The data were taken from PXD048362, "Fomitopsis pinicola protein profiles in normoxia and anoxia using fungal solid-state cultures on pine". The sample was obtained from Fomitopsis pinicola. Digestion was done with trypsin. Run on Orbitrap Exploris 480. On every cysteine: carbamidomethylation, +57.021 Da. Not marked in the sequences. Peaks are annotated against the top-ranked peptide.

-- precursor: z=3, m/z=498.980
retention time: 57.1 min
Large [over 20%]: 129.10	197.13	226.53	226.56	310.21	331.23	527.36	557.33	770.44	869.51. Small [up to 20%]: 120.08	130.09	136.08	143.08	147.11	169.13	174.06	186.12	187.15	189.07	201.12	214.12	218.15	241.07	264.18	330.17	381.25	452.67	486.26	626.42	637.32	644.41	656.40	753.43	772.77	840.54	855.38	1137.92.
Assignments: 129.10 = y1-H2O; 130.09 = y1-NH3; 147.11 = y1; 169.13 = int(VP-CO); 186.12 = int(VN-CO); 197.13 = int(VP); 201.12 = y2-NH3; 214.12 = int(VN); 218.15 = y2; 264.18 = y5++; 310.21 = int(PVI); 331.23 = y3; 381.25 = int(PVIA); 527.36 = y5; 557.33 = b5; 626.42 = y6; 656.40 = b6; 770.44 = b7; 869.51 = b8
Candidates, best first:
- KLSEVVNVVPVIAK (0.99)
Modifications: none; Backbone bonds with an ion: 8 of 13; Measured neutral mass: 1493.918 Da; Order not fixed by the main ion series: K1-V5, P10-V11